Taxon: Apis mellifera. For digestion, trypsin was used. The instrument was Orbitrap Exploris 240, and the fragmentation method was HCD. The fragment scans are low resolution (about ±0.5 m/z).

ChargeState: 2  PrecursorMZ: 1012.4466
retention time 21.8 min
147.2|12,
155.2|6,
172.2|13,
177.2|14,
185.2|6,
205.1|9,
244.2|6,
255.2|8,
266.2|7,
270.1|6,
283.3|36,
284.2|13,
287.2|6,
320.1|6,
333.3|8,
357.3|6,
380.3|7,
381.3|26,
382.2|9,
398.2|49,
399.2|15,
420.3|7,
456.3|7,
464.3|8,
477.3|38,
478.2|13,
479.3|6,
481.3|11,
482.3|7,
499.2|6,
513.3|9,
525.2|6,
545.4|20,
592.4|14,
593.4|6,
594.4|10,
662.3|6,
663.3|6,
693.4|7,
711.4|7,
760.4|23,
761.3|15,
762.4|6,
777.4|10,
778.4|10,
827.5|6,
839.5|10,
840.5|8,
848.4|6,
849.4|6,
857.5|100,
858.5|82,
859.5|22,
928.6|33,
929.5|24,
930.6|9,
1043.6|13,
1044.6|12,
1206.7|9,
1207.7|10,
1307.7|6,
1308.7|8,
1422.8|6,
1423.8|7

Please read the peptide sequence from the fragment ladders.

The 2+ precursor ion, m/z 1012.4466, has neutral mass 2022.879 Da.

Starting from water plus a proton (19.018), the y series reads from the C-terminus:
y1 147.2: +128.2 = K/Q
y ion 333.3: +186.1 = a gap that may be W, or A + D, or E + G, or S + V (this step gives no order)
y ion 420.3: +87.0 = S
y ion 477.3: +57.0 = G
y ion 592.4: +115.1 = D
y ion 663.3: +70.9 = A
y ion 760.4: +97.1 = P
y ion 857.5: +97.1 = P
y ion 928.6: +71.1 = A
y ion 1043.6: +115.0 = D
y ion 1206.7: +163.1 = Y
y ion 1307.7: +101.0 = T
y ion 1422.8: +115.1 = D
The gap from the last y ion to the whole peptide (MH+) is 601.1, which corresponds to a gap, left open

b series from the N-terminal end, starting value H+ (1.007):
b2 205.1: +204.1 = a gap that may be C + T, or F + G, or G + M(+15.99) (this step gives no order)
b3 320.1: +115.0 = D

b 320.1 plus y 1422.8 differs from the neutral mass plus two protons by 282.0 = a gap, left open

Combined: <gap 204.1>D<gap 282.0>DTYDAPPADGS<gap 186.1>(K/Q). These steps give only the mass of each gap.

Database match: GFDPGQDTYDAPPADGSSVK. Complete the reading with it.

204.1 Da is GF, whose residues add up to 204.090.
282.0 Da is PGQ, whose residues add up to 282.133.
186.1 Da is SV, whose residues add up to 186.100.
Total: 2022.881 Da calculated, 2022.879 Da from the precursor.

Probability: 99%
Fragment annotation:
  147.2 y_1 +K
  333.3 y_3 +SV
  420.3 y_4 +S
  477.3 y_5 +G
  592.4 y_6 +D
  663.3 y_7 +A
  760.4 y_8 +P
  857.5 y_9 +P
  928.6 y_10 +A
  1043.6 y_11 +D
  1206.7 y_12 +Y
  1307.7 y_13 +T
  1422.8 y_14 +D
  205.1 b_2 +GF
  320.1 b_3 +D
  839.5 y_9-H2O
  513.3 y_11-H2O++
  456.3 b_5-H2O
  177.2 a_2
  478.2 y_5 M+1
  593.4 y_6 M+1
  929.5 y_10 M+1